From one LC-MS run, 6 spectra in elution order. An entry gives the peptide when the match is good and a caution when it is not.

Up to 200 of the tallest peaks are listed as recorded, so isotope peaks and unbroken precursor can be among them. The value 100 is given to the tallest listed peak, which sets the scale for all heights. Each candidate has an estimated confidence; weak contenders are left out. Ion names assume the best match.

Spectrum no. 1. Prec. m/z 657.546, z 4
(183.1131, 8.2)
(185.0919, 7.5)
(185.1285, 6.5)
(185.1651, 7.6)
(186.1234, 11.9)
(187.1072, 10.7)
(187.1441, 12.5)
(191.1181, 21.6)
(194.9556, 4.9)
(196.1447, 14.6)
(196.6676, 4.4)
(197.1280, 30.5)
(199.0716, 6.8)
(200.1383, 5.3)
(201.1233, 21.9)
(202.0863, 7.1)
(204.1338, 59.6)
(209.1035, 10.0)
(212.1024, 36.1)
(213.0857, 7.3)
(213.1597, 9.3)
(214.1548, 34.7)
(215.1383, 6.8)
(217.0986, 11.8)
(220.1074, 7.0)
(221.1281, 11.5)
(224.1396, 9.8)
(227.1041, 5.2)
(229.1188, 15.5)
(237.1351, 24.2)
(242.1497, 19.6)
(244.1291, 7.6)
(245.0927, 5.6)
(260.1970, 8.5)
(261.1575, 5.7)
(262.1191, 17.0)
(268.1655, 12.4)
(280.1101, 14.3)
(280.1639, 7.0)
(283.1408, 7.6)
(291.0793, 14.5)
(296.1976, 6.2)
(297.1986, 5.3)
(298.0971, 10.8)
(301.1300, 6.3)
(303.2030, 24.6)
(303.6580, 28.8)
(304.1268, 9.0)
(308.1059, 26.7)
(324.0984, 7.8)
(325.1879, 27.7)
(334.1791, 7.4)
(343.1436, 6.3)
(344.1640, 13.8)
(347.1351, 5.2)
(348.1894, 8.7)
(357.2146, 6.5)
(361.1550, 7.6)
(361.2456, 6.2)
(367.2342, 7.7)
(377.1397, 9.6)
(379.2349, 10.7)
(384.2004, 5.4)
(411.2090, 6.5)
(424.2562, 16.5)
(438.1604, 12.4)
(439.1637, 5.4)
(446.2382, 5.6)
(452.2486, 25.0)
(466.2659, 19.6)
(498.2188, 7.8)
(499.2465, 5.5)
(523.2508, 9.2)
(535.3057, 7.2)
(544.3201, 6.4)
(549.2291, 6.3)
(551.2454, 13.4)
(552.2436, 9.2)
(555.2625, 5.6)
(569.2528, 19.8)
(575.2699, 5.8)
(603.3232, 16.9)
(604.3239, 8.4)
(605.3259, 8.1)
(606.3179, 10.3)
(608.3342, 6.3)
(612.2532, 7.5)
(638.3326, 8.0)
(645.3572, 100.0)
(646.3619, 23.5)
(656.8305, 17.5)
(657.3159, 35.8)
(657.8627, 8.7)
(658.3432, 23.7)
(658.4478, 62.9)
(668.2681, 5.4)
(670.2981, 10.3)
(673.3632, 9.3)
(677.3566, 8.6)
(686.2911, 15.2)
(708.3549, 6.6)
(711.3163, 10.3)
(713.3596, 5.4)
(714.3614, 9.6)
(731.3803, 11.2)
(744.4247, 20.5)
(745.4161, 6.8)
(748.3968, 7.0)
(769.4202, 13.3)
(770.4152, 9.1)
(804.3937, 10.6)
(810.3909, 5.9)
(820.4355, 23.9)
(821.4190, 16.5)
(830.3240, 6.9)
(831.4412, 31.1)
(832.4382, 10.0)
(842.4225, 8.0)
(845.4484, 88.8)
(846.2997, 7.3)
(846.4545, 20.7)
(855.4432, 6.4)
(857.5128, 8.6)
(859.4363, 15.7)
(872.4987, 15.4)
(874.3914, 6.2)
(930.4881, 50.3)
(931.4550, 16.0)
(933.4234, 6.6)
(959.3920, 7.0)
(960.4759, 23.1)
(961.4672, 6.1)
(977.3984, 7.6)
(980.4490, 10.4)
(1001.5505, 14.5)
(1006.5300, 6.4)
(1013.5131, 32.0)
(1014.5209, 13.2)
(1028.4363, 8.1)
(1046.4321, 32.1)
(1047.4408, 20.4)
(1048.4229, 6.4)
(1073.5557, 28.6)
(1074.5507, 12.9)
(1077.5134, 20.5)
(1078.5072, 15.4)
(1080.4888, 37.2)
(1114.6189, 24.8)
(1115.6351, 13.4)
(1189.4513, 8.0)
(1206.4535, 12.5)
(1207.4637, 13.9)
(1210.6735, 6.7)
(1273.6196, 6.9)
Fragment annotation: y_2 at 204.1338, y_8 at 930.4881, y_9-CH4SO at 1013.5131, b_2 at 308.1059, y_3 at 303.2030, y_9 at 1077.5134, y_4 at 466.2659, y_5 at 603.3232, y_7 at 859.4363, y_9 13C at 1078.5072, a_2 at 280.1101, y_9-CH4SO 13C at 1014.5209, y_2-H2O at 186.1234, y_6 at 731.3803, y_2-NH3 at 187.1072, y_6-NH3 at 714.3614, y_5 13C at 604.3239, y_7-NH3 at 842.4225, b_8 at 977.3984, b_8-H2O at 959.3920, y_11 at 1273.6196, b_11-H2O++ at 668.2681
Leading candidate: FC[+57.0215]SLC[+57.0215]HATFNDPVM[+15.9949]AQQHYVGK via the M+1 peak (0.95); or FC[+57.0215]SLC[+57.0215]HATFN[+0.9840]DPVM[+15.9949]AQQHYVGK (0.05)

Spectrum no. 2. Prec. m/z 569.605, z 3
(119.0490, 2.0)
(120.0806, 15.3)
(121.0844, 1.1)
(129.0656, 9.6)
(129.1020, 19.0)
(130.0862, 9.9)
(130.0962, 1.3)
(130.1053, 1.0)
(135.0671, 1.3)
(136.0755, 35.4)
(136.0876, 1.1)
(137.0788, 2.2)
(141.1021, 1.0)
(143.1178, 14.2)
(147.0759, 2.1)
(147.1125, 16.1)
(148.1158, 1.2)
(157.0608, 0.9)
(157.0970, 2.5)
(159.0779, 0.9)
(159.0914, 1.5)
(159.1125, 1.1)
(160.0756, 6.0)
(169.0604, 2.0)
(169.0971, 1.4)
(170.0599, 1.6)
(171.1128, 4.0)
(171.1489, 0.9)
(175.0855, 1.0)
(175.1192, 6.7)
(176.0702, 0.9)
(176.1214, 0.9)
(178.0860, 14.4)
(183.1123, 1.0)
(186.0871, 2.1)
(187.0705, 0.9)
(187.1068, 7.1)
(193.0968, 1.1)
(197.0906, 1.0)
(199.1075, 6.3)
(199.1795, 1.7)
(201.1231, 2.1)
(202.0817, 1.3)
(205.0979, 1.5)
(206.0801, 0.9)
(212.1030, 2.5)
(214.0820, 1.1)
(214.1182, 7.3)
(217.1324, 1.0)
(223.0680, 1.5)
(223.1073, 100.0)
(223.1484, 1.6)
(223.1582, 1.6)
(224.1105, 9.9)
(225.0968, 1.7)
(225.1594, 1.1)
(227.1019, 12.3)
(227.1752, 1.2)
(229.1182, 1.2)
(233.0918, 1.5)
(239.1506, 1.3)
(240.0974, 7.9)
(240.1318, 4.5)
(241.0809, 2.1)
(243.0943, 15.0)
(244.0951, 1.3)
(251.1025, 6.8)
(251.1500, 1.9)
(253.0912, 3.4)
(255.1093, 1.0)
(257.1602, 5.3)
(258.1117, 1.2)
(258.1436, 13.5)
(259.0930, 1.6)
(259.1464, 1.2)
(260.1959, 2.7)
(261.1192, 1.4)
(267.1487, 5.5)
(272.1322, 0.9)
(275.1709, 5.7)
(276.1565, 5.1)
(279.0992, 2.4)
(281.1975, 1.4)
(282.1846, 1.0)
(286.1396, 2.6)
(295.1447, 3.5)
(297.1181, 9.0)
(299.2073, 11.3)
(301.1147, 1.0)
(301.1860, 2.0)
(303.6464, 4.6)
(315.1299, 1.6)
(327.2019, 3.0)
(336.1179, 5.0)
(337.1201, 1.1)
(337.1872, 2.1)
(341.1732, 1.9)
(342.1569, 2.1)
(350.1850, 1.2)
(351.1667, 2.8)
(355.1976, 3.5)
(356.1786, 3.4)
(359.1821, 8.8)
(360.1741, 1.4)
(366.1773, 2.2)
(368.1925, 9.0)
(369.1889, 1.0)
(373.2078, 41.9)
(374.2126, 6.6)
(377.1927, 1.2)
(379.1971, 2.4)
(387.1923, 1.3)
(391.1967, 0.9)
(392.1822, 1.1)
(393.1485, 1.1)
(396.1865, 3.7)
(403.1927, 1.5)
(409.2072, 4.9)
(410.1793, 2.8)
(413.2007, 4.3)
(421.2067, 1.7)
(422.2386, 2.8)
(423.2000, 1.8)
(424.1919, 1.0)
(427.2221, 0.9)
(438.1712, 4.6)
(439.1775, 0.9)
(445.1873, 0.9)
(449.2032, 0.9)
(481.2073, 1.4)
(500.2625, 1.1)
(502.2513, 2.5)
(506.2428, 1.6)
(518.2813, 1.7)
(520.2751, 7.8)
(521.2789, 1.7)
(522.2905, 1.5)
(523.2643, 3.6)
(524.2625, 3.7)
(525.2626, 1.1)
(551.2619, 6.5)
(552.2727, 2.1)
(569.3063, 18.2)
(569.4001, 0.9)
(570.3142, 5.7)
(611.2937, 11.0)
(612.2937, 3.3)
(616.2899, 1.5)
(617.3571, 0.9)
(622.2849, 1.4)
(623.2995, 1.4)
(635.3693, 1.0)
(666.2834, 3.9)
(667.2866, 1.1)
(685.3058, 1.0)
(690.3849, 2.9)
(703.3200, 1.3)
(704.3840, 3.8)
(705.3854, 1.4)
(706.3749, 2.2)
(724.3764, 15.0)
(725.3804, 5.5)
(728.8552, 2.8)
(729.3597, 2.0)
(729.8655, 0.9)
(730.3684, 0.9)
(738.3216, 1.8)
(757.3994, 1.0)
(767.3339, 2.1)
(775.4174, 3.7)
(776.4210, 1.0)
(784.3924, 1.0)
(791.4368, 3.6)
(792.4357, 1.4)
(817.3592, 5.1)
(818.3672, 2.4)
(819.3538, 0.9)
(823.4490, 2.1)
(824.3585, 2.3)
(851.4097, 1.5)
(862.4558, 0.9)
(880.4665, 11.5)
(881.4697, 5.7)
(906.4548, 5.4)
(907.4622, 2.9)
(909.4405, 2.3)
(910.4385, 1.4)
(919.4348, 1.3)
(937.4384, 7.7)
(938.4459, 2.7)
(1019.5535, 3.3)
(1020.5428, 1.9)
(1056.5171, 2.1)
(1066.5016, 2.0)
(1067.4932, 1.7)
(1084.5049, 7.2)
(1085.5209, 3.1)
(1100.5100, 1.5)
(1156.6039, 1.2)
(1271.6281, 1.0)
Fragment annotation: a_2 at 223.1073, y_3 at 373.2078, imm Y at 136.0755, y_1-H2O at 129.1020, y_1 at 147.1125, imm F at 120.0806, internal GL-CO at 143.1178, y_2-H2O at 258.1436, internal PE at 227.1019, a_2 13C at 224.1105, y_1-NH3 at 130.0862, y_4 at 520.2751, y_3++ at 187.1068, b_2 at 251.1025, y_3 13C at 374.2126, internal PE-CO at 199.1075, y_8 at 906.4548, y_2 at 276.1565, internal GQDH at 438.1712, internal GL at 171.1128, y_7 at 791.4368, y_3-H2O at 355.1976, internal DH at 253.0912, y_3-NH3 at 356.1786, y_8 13C at 907.4622, y_6 at 690.3849, y_13++ at 728.8552, internal DHL at 366.1773, imm Y 13C at 137.0788, internal LD-CO at 201.1231, internal GQ at 186.0871, y_13++ 13C at 729.3597, internal HL at 251.1500, y_4 13C at 521.2789, internal DH-CO at 225.0968, b_2-H2O at 233.0918, internal DHLD at 481.2073, y_7 13C at 792.4357, y_1 13C at 148.1158, internal LD at 229.1182, y_2-H2O 13C at 259.1464, y_10 at 1156.6039, imm F 13C at 121.0844, y_11 at 1271.6281, y_1-H2O 13C at 130.1053, internal GQD at 301.1147, y_13++ 13C2 at 729.8655, y_13++ 13C3 at 730.3684, internal TG at 159.0779, internal GQDH 13C at 439.1775
Leading candidate: SYGQDHLDTGLFPEK (0.99)

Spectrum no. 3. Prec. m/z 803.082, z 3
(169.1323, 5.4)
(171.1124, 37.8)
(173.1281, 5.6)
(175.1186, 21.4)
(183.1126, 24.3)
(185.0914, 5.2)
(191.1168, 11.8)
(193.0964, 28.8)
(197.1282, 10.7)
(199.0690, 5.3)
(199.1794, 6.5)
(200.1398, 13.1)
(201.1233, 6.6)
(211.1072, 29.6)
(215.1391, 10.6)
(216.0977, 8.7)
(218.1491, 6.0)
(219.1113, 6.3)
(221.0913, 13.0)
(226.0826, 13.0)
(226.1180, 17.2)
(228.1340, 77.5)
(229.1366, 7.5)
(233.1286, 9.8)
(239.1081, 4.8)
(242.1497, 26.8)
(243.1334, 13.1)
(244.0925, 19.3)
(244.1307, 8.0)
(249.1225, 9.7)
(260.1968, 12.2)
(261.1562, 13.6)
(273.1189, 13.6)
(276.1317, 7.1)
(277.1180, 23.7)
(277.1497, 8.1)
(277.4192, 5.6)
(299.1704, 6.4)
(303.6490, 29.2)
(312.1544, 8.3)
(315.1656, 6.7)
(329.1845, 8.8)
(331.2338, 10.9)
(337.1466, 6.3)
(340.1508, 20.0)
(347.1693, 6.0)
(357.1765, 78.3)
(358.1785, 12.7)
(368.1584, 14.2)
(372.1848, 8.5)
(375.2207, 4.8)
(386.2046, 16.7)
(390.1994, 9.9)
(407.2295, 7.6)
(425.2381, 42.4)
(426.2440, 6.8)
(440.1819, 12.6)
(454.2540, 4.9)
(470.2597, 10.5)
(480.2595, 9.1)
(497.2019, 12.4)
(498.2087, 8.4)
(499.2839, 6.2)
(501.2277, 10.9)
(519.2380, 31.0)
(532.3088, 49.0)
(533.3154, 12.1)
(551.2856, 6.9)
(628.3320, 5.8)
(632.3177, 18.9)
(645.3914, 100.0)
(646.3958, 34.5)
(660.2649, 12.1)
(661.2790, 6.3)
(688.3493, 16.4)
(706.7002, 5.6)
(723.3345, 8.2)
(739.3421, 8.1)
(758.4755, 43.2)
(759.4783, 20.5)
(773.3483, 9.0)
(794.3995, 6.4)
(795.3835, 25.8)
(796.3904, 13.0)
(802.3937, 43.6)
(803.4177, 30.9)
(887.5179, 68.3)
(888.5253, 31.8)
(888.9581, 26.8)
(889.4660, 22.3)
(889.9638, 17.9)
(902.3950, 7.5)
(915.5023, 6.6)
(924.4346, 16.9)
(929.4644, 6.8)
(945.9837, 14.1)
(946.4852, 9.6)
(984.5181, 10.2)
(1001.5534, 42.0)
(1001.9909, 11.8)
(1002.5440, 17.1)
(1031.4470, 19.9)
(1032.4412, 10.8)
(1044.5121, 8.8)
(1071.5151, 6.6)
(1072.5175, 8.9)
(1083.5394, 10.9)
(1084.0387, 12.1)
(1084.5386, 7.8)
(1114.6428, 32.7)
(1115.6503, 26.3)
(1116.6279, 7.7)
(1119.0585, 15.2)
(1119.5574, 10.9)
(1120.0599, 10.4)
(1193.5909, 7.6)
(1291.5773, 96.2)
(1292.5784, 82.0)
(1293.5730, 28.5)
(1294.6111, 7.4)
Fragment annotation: b_2 at 171.1124, b_3 at 242.1497, y_15++ at 888.9581, b_14-NH3++ at 795.3835, y_15++ 13C at 889.4660, y_1 at 175.1186, y_15++ 13C2 at 889.9638, y_6 at 688.3493, y_19++ at 1119.0585, y_16++ at 945.9837, y_18++ 13C at 1084.0387, y_18++ at 1083.5394, y_19++ 13C at 1119.5574, y_19++ 13C2 at 1120.0599, y_16++ 13C at 946.4852, y_4 at 480.2595, y_9 at 1044.5121, y_18++ 13C2 at 1084.5386, y_5 at 551.2856
Leading candidate: AVAFQNPQTH[+57.0215]VIENLHAAAYR (0.35)

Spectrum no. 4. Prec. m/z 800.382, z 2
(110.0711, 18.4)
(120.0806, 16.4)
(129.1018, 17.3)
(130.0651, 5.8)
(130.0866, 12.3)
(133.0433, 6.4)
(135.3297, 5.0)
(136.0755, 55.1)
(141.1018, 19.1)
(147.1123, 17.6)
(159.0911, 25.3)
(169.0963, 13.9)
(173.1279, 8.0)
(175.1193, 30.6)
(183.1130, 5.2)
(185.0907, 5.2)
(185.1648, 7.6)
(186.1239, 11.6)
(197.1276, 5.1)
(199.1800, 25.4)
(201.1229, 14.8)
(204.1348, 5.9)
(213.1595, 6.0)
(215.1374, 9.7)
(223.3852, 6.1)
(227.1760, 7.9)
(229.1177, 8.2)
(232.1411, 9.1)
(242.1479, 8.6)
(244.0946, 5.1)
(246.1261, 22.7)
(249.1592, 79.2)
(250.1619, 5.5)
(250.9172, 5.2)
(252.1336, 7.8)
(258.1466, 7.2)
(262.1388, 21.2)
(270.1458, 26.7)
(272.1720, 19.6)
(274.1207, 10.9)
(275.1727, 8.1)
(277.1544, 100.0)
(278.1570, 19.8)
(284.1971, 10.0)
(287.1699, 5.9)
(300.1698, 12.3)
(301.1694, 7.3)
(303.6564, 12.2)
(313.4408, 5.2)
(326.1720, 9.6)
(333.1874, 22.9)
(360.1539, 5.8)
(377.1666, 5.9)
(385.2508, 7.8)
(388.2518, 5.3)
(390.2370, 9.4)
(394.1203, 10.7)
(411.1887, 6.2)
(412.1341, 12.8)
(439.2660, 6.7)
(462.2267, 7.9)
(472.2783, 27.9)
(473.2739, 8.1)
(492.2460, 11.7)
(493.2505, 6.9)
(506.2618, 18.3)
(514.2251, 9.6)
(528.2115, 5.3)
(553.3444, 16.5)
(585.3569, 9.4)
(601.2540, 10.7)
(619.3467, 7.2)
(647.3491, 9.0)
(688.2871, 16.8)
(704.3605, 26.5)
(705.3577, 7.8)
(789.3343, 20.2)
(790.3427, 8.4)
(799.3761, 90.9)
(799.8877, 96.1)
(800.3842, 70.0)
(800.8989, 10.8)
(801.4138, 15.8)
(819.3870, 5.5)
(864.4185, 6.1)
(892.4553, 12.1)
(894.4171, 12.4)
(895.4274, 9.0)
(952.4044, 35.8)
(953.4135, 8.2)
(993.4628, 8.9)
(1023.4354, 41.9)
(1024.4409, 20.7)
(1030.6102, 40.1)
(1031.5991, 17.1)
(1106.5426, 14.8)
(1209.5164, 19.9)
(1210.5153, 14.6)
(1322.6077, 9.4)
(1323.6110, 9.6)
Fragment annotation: b_2 at 277.1544, a_2 at 249.1592, imm Y at 136.0755, y_9 at 1023.4354, y_8 at 952.4044, imm W at 159.0911, y_2 at 262.1388, y_9 13C at 1024.4409, y_7 at 789.3343, y_10 at 1209.5164, b_2 13C at 278.1570, imm H at 110.0711, y_1 at 147.1123, y_1-H2O at 129.1018, y_6 at 688.2871, y_10 13C at 1210.5153, y_1-NH3 at 130.0866, y_5 at 601.2540, y_4 at 514.2251, y_11 13C at 1323.6110, y_11 at 1322.6077, b_3 at 390.2370, b_5 at 647.3491, y_7 13C at 790.3427, y_8 13C at 953.4135, y_3 at 377.1666, a_2 13C at 250.1619
Leading candidate: YLLWAYTSSHDDK via the M+1 peak (0.99)

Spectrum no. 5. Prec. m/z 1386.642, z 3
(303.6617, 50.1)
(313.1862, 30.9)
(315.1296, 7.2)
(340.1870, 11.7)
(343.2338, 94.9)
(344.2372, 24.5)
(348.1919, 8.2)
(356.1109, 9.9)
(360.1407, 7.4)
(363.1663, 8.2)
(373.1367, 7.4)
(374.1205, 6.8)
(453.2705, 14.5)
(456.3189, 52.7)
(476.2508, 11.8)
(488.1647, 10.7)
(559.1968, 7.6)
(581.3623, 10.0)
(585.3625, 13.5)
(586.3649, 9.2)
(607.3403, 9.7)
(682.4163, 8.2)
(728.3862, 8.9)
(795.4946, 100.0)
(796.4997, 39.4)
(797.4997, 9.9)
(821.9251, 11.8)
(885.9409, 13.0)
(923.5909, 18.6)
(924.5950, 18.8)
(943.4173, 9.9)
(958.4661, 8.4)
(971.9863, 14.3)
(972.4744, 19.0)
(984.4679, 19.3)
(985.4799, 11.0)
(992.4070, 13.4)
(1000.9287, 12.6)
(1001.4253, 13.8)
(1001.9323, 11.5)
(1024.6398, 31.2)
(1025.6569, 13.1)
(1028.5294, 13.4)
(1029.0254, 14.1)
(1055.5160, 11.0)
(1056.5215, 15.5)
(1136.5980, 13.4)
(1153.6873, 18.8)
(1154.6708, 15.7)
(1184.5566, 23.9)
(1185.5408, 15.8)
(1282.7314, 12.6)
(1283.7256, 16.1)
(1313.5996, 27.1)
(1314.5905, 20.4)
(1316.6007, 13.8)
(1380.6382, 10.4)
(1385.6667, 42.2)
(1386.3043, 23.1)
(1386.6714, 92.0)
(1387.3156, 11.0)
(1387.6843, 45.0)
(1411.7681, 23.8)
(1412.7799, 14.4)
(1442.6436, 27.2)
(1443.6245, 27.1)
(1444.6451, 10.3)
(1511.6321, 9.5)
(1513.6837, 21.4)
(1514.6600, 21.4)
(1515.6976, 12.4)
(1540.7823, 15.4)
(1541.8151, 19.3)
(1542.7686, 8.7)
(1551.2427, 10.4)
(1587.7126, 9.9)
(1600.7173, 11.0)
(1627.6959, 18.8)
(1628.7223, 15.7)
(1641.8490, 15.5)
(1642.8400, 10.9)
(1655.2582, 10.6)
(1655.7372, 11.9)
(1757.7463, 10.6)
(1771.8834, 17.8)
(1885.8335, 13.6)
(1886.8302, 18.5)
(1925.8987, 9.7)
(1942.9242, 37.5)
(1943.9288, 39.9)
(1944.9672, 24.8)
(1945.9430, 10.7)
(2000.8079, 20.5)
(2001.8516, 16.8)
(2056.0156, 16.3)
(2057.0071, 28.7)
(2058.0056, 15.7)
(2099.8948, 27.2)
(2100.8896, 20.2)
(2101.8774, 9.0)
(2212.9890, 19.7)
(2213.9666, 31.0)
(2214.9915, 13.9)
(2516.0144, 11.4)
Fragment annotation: y_7 at 795.4946, y_3 at 343.2338, y_4 at 456.3189, y_17 13C at 1943.9288, y_7 13C at 796.4997, y_17 at 1942.9242, y_9 at 1024.6398, b_19 at 2213.9666, b_3 at 313.1862, y_18 13C at 2057.0071, b_12 at 1442.6436, b_11 at 1313.5996, y_3 13C at 344.2372, b_10 at 1184.5566, y_12 at 1411.7681, b_13 at 1513.6837, b_8 at 984.4679, y_10 at 1153.6873, y_8 13C at 924.5950, y_8 at 923.5909, b_17 at 2001.8516, y_18 at 2056.0156, y_11 13C at 1283.7256, b_14 at 1628.7223, y_18 13C2 at 2058.0056, y_14 at 1641.8490, b_9 13C at 1056.5215, y_13 at 1540.7823, internal PIEL at 453.2705, y_12 13C at 1412.7799, y_17++ at 971.9863, y_18++ 13C at 1029.0254, y_5 at 585.3625, b_17-H2O++ at 992.4070, y_18++ at 1028.5294, y_15++ at 885.9409, y_11 at 1282.7314, b_4 at 476.2508, internal PIE at 340.1870, a_14 at 1600.7173, b_9 at 1055.5160, b_8 13C at 985.4799, y_14 13C at 1642.8400, b_15 at 1757.7463, y_29++ at 1655.2582, internal N[+0.9840]EE-H2O at 356.1109, y_7 13C2 at 797.4997, y_17-NH3 at 1925.8987, y_5 13C at 586.3649, internal AYL at 348.1919, internal QAY at 363.1663, internal ETE at 360.1407, internal N[+0.9840]EE at 374.1205
Leading candidate: LQAYLEEHAEEEAN[+0.9840]EEDVLGDETEEEETKPIELPVK via the M+2 peak (0.80); or LQAYLEEHAEEEANEEDVLGDETEEEETKPIELPVK via the M+3 peak (0.10)

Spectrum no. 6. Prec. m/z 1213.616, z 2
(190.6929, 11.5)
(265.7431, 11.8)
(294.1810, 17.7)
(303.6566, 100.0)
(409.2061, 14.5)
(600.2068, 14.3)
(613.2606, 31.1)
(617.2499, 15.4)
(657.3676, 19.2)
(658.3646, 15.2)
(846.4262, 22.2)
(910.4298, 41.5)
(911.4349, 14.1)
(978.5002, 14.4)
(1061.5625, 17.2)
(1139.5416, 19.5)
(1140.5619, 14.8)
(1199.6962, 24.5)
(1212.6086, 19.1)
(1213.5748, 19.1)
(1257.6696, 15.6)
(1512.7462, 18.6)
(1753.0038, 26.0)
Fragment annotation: y_8 at 910.4298, y_5 at 613.2606, y_8-CH4SO at 846.4262, y_10 at 1139.5416, y_2 at 294.1810, y_3 at 409.2061, y_8 13C at 911.4349
Leading candidate: LLDFGSLSNLQVTQPTVGM[+15.9949]N[+0.9840]FK (0.60)

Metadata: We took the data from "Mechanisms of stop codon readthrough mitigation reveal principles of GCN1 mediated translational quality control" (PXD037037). The study covers Caenorhabditis elegans and Homo sapiens. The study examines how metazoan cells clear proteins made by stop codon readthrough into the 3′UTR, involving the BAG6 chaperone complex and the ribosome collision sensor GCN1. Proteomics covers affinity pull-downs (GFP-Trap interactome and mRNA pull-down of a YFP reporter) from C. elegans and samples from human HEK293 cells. Protein digestion was performed with trypsin. These are HCD spectra acquired on Q Exactive HF.